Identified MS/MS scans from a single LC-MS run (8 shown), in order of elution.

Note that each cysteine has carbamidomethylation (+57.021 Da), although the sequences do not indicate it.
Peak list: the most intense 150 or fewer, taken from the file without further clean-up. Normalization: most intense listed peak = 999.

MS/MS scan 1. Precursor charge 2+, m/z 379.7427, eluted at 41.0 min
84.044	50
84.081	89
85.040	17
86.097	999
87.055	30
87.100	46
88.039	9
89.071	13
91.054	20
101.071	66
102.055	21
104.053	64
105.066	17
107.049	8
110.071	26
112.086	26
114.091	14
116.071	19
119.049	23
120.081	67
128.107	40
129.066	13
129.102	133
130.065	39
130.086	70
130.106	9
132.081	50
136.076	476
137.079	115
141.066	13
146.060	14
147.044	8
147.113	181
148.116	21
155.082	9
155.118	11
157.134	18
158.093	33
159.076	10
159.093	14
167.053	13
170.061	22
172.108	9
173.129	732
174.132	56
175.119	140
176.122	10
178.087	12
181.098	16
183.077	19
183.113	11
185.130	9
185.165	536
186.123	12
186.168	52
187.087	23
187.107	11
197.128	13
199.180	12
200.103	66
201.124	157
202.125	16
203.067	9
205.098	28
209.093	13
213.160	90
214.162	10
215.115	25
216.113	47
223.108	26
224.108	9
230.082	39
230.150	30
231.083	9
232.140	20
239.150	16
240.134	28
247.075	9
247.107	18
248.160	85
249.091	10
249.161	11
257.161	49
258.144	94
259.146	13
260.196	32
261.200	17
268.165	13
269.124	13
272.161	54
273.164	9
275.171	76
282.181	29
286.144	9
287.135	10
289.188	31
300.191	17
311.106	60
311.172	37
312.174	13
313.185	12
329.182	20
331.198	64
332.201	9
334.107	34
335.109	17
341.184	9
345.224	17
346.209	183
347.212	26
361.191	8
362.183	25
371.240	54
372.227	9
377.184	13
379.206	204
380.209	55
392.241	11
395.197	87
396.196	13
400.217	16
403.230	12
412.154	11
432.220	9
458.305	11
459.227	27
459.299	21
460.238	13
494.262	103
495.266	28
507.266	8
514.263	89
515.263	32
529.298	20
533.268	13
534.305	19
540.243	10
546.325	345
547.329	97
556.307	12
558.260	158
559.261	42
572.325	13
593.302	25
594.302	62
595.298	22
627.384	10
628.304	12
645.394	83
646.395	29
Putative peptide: LVSIAQK [99%]
Peak labels:
84.044  immonium Q-NH3
84.081  immonium K-NH3
86.097  immonium L/I
87.100  immonium L/I 13C
101.071  immonium Q
129.102  y1-H2O
130.086  y1-NH3
130.106  y1-H2O 13C
147.113  y1
148.116  y1 13C
185.165  a2
186.168  a2 13C
213.160  b2
214.162  b2 13C
230.150  y4 2+
257.161  y2-H2O
258.144  y2-NH3
259.146  y2-NH3 13C
272.161  SIA internal
273.164  SIA internal 13C
275.171  y2
282.181  b3-H2O
300.191  b3
313.185  IAQ internal
329.182  y3-NH3
346.209  y3
347.212  y3 13C
400.217  SIAQ internal
529.298  y5-NH3
546.325  y5
547.329  y5 13C
627.384  y6-H2O
645.394  y6
646.395  y6 13C

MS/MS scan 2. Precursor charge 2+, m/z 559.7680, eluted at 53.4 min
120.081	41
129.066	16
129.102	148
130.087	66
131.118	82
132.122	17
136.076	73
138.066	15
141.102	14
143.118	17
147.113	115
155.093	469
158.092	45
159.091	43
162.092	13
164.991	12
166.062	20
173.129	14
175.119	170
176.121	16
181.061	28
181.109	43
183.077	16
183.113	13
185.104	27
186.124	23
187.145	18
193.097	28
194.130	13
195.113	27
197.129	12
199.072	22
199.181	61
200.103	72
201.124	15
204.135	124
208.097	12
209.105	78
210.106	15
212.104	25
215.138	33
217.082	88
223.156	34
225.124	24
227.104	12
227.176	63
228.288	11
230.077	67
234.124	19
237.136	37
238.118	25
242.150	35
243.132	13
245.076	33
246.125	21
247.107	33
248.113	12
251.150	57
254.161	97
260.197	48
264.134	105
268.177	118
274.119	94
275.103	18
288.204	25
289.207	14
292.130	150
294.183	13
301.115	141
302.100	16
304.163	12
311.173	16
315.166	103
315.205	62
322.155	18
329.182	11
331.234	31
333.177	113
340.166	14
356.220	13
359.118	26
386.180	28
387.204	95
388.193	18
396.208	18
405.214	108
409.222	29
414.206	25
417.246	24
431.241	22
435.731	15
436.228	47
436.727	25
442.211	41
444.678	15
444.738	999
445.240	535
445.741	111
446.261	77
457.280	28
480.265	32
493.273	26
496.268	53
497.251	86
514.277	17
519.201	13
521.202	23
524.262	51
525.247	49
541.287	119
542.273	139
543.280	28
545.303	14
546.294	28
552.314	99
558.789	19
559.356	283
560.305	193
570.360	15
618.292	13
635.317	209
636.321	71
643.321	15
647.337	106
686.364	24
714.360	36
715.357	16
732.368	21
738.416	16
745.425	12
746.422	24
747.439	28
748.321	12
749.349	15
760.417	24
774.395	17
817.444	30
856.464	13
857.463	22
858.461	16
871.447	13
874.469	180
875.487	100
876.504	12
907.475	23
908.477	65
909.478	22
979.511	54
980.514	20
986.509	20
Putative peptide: DEGGITEIER [90%]
Peak labels:
158.092  y1-NH3
175.119  y1
176.121  y1 13C
217.082  a2
245.076  b2
302.100  b3
304.163  y2
315.166  y5-H2O 2+
359.118  b4
409.222  y7 2+
417.246  y3
546.294  y4
647.337  y5
760.417  y6
817.444  y7
856.464  y8-H2O
874.469  y8

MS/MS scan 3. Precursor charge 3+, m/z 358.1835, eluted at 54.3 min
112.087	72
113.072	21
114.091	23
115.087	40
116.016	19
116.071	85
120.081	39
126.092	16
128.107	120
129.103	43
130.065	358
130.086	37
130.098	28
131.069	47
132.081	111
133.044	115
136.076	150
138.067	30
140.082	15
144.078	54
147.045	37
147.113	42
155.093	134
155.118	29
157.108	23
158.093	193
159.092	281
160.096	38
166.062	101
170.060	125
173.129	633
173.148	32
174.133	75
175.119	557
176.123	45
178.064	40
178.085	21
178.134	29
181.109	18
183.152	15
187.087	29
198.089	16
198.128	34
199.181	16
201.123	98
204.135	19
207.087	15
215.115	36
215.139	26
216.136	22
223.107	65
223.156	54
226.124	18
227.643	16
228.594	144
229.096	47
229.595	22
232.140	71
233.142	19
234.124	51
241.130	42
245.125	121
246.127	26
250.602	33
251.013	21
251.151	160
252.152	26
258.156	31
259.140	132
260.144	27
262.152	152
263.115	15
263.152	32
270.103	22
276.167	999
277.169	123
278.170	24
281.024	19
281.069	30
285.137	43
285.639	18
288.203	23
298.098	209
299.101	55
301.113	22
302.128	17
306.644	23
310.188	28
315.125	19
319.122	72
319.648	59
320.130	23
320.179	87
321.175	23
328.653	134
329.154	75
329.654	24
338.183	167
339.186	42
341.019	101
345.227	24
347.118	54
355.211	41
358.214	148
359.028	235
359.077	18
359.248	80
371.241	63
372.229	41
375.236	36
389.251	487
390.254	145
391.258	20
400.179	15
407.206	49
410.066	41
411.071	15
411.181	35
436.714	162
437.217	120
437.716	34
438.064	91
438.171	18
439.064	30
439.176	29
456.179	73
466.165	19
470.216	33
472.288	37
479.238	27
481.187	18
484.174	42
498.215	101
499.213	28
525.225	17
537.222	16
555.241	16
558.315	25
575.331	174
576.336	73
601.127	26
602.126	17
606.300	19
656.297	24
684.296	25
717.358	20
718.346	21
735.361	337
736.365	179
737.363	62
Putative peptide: SLHCWLTR [99%]
Peak labels:
112.087  immonium R-NH3
133.044  immonium C(cam)
157.108  y1-H2O
158.093  y1-NH3
159.092  immonium W
160.096  immonium W 13C
173.129  a2
174.133  a2 13C
175.119  y1
176.123  y1 13C
201.123  b2
215.139  LT internal
223.156  LH-CO internal
251.151  LH internal
252.152  LH internal 13C
258.156  y2-H2O
259.140  y2-NH3
260.144  y2-NH3 13C
270.103  HC-CO internal
276.167  y2
277.169  y2 13C
278.170  y2 13C2
298.098  HC internal
299.101  HC internal 13C
310.188  a3
319.122  CW-CO internal
338.183  b3
339.186  b3 13C
347.118  CW internal
371.241  y3-H2O
372.229  y3-NH3
389.251  y3
390.254  y3 13C
391.258  y3 13C2
411.181  LHC internal
436.714  y6 2+
437.217  y6 2+ 13C
437.716  y6 2+ 13C2
470.216  a4
484.174  HCW internal
498.215  b4
499.213  b4 13C
575.331  y4
576.336  y4 13C
656.297  a5
684.296  b5
735.361  y5
736.365  y5 13C
737.363  y5 13C2

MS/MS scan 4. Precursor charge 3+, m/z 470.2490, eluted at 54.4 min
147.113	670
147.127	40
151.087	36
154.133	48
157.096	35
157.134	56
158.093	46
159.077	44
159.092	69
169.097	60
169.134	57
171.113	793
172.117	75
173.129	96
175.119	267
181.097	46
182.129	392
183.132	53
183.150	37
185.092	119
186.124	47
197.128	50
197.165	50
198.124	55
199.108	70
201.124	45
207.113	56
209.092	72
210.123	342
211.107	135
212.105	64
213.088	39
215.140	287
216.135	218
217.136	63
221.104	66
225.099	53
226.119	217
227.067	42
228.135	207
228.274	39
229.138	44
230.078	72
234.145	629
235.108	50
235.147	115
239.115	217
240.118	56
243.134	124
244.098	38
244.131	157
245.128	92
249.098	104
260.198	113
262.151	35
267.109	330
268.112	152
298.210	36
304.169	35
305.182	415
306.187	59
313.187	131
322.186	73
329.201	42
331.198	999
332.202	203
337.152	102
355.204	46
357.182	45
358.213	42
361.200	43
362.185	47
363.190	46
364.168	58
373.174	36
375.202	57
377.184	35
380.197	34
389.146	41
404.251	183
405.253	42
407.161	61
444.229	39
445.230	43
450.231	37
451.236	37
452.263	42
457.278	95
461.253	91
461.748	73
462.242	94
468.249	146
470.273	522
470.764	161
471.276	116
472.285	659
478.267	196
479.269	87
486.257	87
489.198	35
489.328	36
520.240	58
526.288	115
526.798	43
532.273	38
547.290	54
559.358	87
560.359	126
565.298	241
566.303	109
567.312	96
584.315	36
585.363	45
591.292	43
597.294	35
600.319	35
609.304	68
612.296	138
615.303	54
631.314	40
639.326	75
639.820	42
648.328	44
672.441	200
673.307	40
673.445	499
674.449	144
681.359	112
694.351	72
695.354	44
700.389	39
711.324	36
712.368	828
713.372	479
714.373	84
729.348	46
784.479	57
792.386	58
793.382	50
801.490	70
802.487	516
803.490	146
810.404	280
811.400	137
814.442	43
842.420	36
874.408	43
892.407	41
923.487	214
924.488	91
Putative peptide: IEDKIENYVASK [99%]
Peak labels:
147.113  y1
215.140  a2
216.135  y2-H2O
217.136  y2-H2O 13C
234.145  y2
235.147  y2 13C
243.134  b2
305.182  y3
306.187  y3 13C
373.174  EDK internal
377.184  NYV internal
404.251  y4
405.253  y4 13C
462.242  y8 2+
468.249  b4-H2O
486.257  b4
520.240  IENY internal
526.288  y9 2+
639.326  y11-H2O 2+
639.820  y11-NH3 2+
648.328  y11 2+
681.359  y6
792.386  y7-H2O
810.404  y7
811.400  y7 13C
842.420  b7
923.487  y8
924.488  y8 13C

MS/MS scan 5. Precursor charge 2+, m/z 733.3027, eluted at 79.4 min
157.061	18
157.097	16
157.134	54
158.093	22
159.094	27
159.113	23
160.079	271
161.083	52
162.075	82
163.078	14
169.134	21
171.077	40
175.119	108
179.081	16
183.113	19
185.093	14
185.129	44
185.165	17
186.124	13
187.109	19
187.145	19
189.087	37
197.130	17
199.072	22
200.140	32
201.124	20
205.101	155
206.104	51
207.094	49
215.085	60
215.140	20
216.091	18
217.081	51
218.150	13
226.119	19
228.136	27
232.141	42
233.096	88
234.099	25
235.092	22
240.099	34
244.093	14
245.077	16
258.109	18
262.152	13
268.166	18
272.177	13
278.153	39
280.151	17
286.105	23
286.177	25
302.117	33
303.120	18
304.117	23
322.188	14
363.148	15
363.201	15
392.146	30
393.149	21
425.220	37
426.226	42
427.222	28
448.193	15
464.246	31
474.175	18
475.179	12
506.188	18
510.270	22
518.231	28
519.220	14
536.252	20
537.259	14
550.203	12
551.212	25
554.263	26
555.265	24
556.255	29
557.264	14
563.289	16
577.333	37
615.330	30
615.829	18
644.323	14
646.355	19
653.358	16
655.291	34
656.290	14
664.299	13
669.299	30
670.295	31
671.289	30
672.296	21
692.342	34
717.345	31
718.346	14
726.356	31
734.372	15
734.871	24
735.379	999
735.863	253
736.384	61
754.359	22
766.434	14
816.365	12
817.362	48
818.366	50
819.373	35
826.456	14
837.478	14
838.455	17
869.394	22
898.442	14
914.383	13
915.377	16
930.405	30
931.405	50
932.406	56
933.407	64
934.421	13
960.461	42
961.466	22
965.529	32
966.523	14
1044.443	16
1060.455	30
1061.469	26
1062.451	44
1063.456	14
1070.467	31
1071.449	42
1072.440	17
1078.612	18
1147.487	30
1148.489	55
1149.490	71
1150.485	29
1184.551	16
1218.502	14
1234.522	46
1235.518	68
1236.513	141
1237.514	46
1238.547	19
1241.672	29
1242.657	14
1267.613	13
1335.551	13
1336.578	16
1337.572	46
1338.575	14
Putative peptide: MTSSENFDEFMK [90%]
Peak labels:
205.101  a2
206.104  a2 13C
215.085  b2-H2O
216.091  b2-H2O 13C
233.096  b2
234.099  b2 13C
278.153  y2
302.117  b3-H2O
425.220  y3
536.252  y4-H2O
537.259  y4-H2O 13C
554.263  y4
669.299  y5
816.365  y6
930.405  y7

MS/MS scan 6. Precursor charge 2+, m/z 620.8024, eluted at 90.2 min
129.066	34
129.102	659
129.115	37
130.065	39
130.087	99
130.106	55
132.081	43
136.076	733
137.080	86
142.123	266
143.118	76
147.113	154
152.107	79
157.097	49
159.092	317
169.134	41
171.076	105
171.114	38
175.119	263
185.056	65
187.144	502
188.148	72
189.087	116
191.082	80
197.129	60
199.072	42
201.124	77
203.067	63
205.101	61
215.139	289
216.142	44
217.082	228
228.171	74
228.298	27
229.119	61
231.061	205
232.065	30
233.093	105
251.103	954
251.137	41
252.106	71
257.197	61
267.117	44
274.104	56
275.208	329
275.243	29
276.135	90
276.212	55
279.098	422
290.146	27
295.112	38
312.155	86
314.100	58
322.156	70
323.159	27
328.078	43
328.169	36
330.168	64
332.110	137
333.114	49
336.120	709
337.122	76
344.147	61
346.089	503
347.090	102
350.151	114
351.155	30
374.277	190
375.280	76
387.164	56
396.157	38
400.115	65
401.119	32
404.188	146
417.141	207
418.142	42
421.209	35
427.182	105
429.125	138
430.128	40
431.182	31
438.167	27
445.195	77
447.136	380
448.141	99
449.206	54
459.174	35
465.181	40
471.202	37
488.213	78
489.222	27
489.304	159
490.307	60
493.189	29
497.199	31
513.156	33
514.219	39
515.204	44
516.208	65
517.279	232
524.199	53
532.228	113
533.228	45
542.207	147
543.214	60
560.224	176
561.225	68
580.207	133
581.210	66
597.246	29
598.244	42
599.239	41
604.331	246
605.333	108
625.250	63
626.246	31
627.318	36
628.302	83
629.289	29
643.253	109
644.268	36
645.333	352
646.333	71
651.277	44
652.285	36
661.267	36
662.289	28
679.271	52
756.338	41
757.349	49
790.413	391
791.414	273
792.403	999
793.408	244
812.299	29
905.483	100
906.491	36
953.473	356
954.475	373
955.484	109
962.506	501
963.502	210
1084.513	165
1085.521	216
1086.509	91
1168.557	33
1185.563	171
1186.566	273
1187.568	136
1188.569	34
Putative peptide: DYGLFQINDR [99%]
Peak labels:
129.115  immonium R
136.076  immonium Y
137.080  immonium Y 13C
175.119  y1
251.103  a2
252.106  a2 13C
279.098  b2
290.146  y2
336.120  b3
337.122  b3 13C
387.164  y3-NH3
404.188  y3
421.209  a4
449.206  b4
517.279  y4
627.318  y5-H2O
628.302  y5-NH3
645.333  y5
646.333  y5 13C
792.403  y6
793.408  y6 13C
905.483  y7
906.491  y7 13C
962.506  y8
963.502  y8 13C

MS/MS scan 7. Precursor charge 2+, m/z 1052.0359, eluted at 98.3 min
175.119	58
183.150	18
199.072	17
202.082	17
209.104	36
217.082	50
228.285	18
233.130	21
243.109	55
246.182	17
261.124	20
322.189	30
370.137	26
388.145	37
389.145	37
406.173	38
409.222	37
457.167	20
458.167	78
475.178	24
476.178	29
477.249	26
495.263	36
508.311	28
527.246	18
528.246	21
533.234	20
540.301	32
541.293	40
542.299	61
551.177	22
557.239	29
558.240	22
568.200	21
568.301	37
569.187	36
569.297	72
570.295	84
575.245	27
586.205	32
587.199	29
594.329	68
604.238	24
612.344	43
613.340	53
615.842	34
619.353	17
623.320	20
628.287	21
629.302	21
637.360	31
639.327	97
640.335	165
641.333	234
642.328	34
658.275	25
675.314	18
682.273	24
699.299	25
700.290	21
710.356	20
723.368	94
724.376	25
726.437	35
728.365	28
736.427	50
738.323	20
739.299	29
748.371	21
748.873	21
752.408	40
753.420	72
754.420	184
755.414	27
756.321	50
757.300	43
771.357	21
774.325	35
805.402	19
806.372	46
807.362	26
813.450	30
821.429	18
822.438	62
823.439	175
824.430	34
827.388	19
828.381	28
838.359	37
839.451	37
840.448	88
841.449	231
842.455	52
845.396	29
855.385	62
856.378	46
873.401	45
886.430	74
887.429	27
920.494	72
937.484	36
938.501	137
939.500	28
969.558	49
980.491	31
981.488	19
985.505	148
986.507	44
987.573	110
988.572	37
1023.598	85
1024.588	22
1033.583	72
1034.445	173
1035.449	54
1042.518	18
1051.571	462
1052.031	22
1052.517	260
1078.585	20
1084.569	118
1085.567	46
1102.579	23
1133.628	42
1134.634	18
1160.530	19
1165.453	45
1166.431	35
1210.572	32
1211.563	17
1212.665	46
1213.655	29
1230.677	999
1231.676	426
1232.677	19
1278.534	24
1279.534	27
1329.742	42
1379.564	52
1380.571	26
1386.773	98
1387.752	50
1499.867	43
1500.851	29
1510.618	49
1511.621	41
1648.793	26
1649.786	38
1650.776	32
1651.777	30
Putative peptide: SEGNSELGVPPNSVVEYVVK [99%]
Peak labels:
199.072  b2-H2O
217.082  b2
246.182  y2
370.137  b4-H2O
388.145  b4
457.167  b5-H2O
475.178  b5
508.311  y4
586.205  b6-H2O
587.199  b6-NH3
594.329  PPNSVV internal
615.842  y11 2+
619.353  y5-H2O
637.360  y5
699.299  b7-H2O
700.290  b7-NH3
736.427  y6
756.321  b8-H2O
757.300  b8-NH3
774.325  b8
855.385  b9-H2O
856.378  b9-NH3
873.401  b9
1052.031  prec 2+
1133.628  y10
1134.634  y10 13C
1212.665  y11-H2O
1230.677  y11
1231.676  y11 13C
1232.677  y11 13C2
1329.742  y12
1386.773  y13
1499.867  y14

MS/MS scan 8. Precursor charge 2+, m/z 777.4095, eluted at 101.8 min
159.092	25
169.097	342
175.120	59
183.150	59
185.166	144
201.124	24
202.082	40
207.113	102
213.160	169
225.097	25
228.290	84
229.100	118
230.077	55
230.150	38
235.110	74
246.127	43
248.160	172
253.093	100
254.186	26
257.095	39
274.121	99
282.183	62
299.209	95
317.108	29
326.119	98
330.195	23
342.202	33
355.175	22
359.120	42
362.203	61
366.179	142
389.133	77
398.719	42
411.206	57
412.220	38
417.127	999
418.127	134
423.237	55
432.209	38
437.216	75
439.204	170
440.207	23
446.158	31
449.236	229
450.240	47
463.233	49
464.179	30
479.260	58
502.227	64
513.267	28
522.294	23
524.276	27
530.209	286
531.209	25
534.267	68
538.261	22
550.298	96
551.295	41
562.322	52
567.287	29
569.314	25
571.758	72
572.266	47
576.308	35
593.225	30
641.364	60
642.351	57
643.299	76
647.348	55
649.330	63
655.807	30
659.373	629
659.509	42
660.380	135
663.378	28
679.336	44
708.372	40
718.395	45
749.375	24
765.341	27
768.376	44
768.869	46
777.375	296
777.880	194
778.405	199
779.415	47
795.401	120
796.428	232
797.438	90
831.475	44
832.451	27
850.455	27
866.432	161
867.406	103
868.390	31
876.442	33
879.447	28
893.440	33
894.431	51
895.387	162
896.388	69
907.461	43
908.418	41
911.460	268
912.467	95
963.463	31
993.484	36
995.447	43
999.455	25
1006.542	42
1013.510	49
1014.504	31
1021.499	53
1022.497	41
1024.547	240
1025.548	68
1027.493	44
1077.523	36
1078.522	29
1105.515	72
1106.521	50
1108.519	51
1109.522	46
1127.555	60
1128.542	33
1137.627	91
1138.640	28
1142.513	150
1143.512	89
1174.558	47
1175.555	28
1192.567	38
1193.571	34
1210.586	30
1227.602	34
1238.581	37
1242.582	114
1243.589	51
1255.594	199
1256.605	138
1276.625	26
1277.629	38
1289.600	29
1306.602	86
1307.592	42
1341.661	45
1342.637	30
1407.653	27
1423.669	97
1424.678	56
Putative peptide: VLVDNFASAVDFTR [90%]
Peak labels:
175.120  y1
185.166  a2
213.160  b2
423.237  y3
524.276  b5-NH3
538.261  y4
708.372  y6
795.401  y7
866.432  y8
1013.510  y9
1014.504  y9 13C
1127.555  y10
1242.582  y11
1243.589  y11 13C
1341.661  y12

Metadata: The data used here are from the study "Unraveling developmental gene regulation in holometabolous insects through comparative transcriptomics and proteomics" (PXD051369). The sample analysed here came from Bombyx mori. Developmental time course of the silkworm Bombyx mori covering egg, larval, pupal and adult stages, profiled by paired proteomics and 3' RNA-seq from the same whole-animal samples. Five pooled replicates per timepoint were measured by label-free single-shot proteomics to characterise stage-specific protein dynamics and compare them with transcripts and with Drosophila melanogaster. The sample: material: whole animal; time: egg, freshly laid (white); stage: egg. Proteins were subjected to digestion with trypsin. Which instrument and fragmentation? Orbitrap Exploris 480 and HCD.